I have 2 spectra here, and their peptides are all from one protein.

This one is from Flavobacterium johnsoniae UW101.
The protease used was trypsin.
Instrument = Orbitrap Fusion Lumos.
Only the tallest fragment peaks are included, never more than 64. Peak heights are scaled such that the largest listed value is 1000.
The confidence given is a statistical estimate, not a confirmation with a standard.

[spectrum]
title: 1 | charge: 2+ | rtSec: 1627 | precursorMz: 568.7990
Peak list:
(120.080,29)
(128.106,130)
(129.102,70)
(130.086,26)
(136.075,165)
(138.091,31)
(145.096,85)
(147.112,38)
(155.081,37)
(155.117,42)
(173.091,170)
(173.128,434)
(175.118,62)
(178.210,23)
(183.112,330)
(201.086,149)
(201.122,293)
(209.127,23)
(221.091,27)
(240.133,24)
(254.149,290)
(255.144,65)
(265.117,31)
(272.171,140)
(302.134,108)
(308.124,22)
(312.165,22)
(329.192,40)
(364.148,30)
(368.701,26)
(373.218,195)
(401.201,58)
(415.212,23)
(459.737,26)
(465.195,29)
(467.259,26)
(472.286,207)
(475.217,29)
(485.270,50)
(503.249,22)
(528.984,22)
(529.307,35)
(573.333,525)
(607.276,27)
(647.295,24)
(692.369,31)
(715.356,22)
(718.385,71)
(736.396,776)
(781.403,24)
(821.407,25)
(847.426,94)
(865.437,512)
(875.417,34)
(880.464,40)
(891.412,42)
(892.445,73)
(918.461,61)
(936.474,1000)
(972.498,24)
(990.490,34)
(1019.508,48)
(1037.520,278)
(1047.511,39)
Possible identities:
  VTAEYTVTPR (0.99)
Fragment matches: 936.474 y8, 736.396 y6, 573.333 y5, 173.128 a2, 183.112 b2-18, 201.122 b2, 254.149 b3-18, 1037.520 y9, 472.286 y4, 373.218 y3, 173.091 internal TA, 136.075 imm(Y), 201.086 internal AE, 272.171 y2, 302.134 internal TAE, 145.096 internal TA-28, 718.385 y6-18, 255.144 y2-17, 175.118 y1, 918.461 y8-18, 401.201 b4, 1019.508 y9-18, 155.081 internal TA-18, 265.117 internal YT, 364.148 internal AEY, 465.195 internal TAEY, 368.701 y6^2, 459.737 y8-18^2, 647.295 b6-18

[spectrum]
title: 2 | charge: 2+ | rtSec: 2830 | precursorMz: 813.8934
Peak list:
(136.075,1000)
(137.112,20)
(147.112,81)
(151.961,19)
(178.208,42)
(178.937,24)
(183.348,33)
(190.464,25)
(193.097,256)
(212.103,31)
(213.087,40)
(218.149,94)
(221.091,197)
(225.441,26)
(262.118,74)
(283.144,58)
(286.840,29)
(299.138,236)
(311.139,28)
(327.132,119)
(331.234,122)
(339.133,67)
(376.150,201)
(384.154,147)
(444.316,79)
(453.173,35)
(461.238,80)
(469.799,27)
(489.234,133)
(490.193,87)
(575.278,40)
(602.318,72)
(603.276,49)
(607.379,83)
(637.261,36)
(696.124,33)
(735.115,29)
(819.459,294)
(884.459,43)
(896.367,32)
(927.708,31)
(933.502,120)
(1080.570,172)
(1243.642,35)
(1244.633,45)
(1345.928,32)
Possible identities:
  GYYYFNPDYILAK (0.99)
Fragment matches: 136.075 imm(Y), 819.459 y7, 193.097 a2, 299.138 internal YY-28, 376.150 internal PDY, 221.091 b2, 1080.570 y9, 384.154 b3, 489.234 internal PDYI, 331.234 y3, 933.502 y8, 327.132 internal YY, 218.149 y2, 490.193 internal YYY, 607.379 y5, 147.112 y1, 444.316 y4, 262.118 internal FN, 602.318 internal PDYIL, 283.144 internal YF-28, 213.087 internal PD, 637.261 internal YYYF, 1243.642 y10, 212.103 internal NP, 311.139 internal YF

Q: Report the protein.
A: Surface antigen (D15) (Fjoh_1900, A5FIP1).

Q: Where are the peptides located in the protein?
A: VTAEYTVTPR (150-159), GYYYFNPDYILAK (215-227).

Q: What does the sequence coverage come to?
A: Coverage: 23 of 772 residues, 3%.